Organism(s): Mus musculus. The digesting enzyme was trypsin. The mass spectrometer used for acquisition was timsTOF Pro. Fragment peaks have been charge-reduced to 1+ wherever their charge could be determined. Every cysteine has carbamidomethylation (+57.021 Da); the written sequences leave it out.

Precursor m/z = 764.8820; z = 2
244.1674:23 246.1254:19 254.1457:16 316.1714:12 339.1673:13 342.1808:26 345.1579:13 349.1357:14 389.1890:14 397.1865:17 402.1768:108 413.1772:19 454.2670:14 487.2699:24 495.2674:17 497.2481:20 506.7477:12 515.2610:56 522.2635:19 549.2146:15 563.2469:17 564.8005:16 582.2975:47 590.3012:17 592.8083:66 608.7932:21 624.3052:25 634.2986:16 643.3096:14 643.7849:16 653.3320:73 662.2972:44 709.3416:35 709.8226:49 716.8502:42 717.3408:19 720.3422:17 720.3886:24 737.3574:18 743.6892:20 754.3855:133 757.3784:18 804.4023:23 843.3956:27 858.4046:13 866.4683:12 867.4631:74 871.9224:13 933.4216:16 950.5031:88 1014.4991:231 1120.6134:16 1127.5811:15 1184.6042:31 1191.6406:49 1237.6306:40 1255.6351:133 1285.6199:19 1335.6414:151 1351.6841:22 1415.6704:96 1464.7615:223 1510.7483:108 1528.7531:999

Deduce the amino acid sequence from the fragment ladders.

Charge 2+ and m/z 764.8820 put the neutral mass of the precursor at 1527.749 Da.

y series, read from the C-terminus, beginning at water plus a proton (19.018):
y2 244.1674: +225.1496 = possibly K + P
y4 495.2674: +251.1000 = possibly H + N
y5 582.2975: +87.0301 = S
y6 653.3320: +71.0345 = A
y7 754.3855: +101.0535 = T
y8 867.4631: +113.0776 = L/I
y9 1014.4991: +147.0360 = M(+15.99)
y10 1127.5811: +113.0820 = L/I
y11 1184.6042: +57.0231 = G
y12 1255.6351: +71.0309 = A
y13 1415.6704: +160.0353 = C(+57.02)
Remainder from the last y ion to MH+: 113.09 = L/I

b-ion ladder, read starting at the N-terminus, from a single proton (1.007):
b? 345.1579: +344.1506 = a stretch that the mass alone does not identify
b? 402.1768: +57.0189 = G
b? 515.2610: +113.0842 = L/I
b? 662.2972: +147.0362 = M(+15.99)
b? 1285.6199: +623.3227 = a stretch that the mass alone does not identify
The last b ion falls 225.13 short of MH+ minus water, which corresponds to possibly P + Q

Reading, N- to C-terminus: LCAGLM[+15.9949]LTAS(251.1000 Da)(225.1496 Da) (unresolved stretches are given as masses). Any L could be I.

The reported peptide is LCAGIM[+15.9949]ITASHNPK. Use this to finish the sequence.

HN accounts for the 251.1000 gap (calc. 251.102).
PK accounts for the 225.1496 gap (calc. 225.148).
Peptide mass: 1527.754 Da (calculated).

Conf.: 0.99
Explained peaks:
y_2 244.1674
a_2 246.1254
b_3 345.1579
b_4 402.1768
a_5 487.2699
y_4 495.2674
b_5-18 497.2481
b_5 515.2610
y_5 582.2975
y_11^2 592.8083
b_12-18^2 634.2986
b_12^2 643.3096
y_6 653.3320
b_6 662.2972
y_7-17 737.3574
y_7 754.3855
b_7-18 757.3784
b_8-18 858.4046
y_8 867.4631
y_9-64 950.5031
y_9 1014.4991
y_11-64 1120.6134
y_10 1127.5811
y_11 1184.6042
y_12-64 1191.6406
y_12-18 1237.6306
y_12 1255.6351
b_12 1285.6199
y_13 1415.6704
precursor 1528.7531